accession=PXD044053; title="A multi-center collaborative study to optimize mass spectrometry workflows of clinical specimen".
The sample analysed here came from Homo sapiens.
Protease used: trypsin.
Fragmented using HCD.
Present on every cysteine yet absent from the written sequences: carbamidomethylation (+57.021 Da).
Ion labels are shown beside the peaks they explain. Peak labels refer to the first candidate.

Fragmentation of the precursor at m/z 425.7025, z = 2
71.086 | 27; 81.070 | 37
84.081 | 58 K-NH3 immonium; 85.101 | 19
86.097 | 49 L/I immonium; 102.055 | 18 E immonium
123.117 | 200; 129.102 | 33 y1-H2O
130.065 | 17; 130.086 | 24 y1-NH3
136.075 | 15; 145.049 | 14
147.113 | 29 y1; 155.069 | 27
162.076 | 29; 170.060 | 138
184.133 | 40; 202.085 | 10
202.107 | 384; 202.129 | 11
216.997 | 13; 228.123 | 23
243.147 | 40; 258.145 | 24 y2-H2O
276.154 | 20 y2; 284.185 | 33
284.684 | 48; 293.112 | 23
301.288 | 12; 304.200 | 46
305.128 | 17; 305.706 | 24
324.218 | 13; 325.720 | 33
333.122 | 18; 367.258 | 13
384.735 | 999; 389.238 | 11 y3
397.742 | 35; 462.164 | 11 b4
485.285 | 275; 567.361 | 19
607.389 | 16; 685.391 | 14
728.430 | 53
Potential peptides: {"M(+15.99)NEALEK": "45%"}
Neutral mass: 849.390 Da